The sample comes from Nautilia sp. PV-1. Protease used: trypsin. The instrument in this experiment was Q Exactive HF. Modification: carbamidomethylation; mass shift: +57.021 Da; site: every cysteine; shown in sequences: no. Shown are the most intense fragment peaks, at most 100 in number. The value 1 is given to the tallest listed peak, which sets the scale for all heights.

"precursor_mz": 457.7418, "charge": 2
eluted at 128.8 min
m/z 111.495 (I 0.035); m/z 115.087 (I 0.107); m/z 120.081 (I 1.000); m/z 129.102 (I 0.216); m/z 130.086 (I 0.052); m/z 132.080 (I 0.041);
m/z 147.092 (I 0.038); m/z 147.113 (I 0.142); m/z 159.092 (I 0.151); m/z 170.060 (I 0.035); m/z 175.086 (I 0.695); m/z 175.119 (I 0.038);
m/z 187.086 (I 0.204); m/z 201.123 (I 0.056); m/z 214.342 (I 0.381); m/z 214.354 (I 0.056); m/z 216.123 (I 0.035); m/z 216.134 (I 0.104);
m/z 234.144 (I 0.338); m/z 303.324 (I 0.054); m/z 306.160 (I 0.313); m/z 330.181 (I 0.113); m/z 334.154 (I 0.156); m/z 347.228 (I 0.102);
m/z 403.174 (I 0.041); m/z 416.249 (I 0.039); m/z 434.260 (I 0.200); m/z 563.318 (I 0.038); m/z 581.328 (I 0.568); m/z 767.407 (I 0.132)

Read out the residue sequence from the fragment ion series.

The precursor, m/z 457.7418 with charge state 2+, has neutral mass 913.469 Da.

y series read C-terminus first; origin at water plus a proton (19.018):
y1 147.113: +128.095 = K
y2 234.144: +87.031 = S
y3 347.228: +113.084 = L/I
y4 434.260: +87.032 = S
y5 581.328: +147.068 = F
y6 767.407: +186.079 = W
From the last y ion to the whole peptide (MH+): 147.07 = F

The peptide that matches is FWFSISK, with a calculated mass of 913.470 Da. These steps cannot tell L from I.

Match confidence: secure, 99%
Peak assignments: imm. F (120.081); y5 (581.328); y2 (234.144); a2 (306.160); y1-H2O (129.102); y4 (434.260); b2 (334.154); imm. W (159.092); y1 (147.113); y6 (767.407); y2-H2O (216.134); y3 (347.228); internal SI (201.123); y1-NH3 (130.086); y4-H2O (416.249); y5-H2O (563.318)